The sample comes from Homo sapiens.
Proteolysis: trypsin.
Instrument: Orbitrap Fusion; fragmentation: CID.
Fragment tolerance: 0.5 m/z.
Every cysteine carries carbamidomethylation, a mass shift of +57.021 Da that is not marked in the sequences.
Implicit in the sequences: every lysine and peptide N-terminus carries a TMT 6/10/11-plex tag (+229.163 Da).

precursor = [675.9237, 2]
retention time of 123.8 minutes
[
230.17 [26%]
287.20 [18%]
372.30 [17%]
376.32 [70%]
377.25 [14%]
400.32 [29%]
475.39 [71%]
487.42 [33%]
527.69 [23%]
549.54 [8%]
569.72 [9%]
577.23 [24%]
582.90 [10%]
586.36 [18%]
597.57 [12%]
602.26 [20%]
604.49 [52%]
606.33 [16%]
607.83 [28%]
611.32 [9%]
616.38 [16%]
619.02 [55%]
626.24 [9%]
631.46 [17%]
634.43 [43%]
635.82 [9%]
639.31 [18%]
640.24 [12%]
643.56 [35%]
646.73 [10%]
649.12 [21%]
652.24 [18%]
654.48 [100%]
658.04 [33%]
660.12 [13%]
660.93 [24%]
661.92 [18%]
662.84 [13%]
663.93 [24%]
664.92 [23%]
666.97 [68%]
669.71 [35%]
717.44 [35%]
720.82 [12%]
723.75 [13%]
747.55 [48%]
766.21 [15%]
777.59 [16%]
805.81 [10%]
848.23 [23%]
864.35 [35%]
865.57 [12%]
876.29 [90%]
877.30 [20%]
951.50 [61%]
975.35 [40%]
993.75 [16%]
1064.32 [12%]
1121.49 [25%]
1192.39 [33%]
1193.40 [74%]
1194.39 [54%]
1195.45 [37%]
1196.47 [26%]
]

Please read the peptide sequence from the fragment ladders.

A neutral mass of 1349.833 Da follows from the precursor at m/z 675.9237 with charge 2+.

From a start of water plus a proton (19.018), the y ions read from the C-terminal end:
y1 376.32: +357.30 = K(+229.16)
y2 475.39: +99.07 = V
y3 604.49: +129.10 = E
y4 717.44: +112.95 = L/I
y5 864.35: +146.91 = F
y6 951.50: +87.15 = S
Gap between the last y ion and the whole peptide (MH+): 399.34 = a gap consistent with A + V, or G + L/I, after taking off the terminal +229.16

Reading from the N-terminal end, the b series starts at a proton (1.007):
b1 287.20: +286.19 = G with the terminal +229.16
b2 400.32: +113.12 = L/I
b3 487.42: +87.10 = S
b4 634.43: +147.01 = F
b5 747.55: +113.12 = L/I
Delta (MH+ - H2O - last b): 585.28 = a stretch of undetermined residues

The matched peptide is GLSFLEVK, calculated mass 1349.832 Da. The ladders do not distinguish L from I.

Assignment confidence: 99%
What each peak is: 287.20 b1, 372.30 a2, 376.32 y1, 377.25 y1 isotope, 400.32 b2, 475.39 y2, 487.42 b3, 586.36 y3-H2O, 604.49 y3, 616.38 b4-H2O, 634.43 b4, 666.97 precursor-H2O++, 717.44 y4, 747.55 b5, 864.35 y5, 951.50 y6